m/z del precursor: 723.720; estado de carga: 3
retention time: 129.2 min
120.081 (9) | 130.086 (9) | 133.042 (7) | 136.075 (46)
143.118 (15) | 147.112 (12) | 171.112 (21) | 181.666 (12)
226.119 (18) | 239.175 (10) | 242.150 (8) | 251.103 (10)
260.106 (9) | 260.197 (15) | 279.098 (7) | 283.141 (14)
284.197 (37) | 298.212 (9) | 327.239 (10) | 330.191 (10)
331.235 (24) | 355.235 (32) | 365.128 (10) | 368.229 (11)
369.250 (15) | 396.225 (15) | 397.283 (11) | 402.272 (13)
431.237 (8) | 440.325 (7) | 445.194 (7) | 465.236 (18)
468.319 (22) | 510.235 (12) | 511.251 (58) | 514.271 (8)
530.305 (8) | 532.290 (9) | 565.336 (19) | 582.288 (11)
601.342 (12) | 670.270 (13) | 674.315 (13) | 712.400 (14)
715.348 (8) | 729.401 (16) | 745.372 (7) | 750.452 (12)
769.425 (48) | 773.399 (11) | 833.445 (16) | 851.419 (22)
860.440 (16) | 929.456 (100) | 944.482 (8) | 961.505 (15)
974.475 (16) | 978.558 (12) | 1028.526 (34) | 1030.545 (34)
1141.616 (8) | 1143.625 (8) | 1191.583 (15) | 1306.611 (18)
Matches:
  VAILAPQGIDYVC(+57.02)GFYAAIK, very high, 99%
Mods: carbamidomethylation on C13; Matched intensity: 69%; Bonds covered: 16 of 19; Protein: Acyl-AMP synthetase (fadD31, I6Y7V6); Taxon: Mycobacterium tuberculosis; Neutral mass: 2168.138 Da; Residues the ladder does not order: V1-A2, P6-G8
Assignments: immonium F = 120.081 | y1-NH3 = 130.086 | immonium C(cam) = 133.042 | immonium Y = 136.075 | a2 = 143.118 | y1 = 147.112 | b2 = 171.112 | internal-PQ = 226.119 | internal-DY-CO = 251.103 | internal-VC(+57.02) = 260.106 | y2 = 260.197 | internal-DY = 279.098 | internal-PQG = 283.141 | b3 = 284.197 | internal-AIL = 298.212 | y3 = 331.235 | internal-C(+57.02)GF = 365.128 | internal-AILA = 369.250 | internal-PQGI = 396.225 | b4 = 397.283 | y4 = 402.272 | a5 = 440.325 | y8²⁺ = 465.236 | b5 = 468.319 | internal-PQGID = 511.251 | y5 = 565.336 | internal-PQGIDY = 674.315 | y6 = 712.400 | b8 = 750.452 | y7 = 769.425 | y15²⁺ = 851.419 | y8 = 929.456 | b10 = 978.558 | y9 = 1028.526 | b11 = 1141.616 | y10 = 1191.583 | y11 = 1306.611

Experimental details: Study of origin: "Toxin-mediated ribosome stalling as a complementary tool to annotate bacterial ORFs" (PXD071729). The origin of the sample is Mycobacterium tuberculosis H37Rv. Proteins were cut into peptides with trypsin. For these measurements the instrument was Orbitrap Eclipse.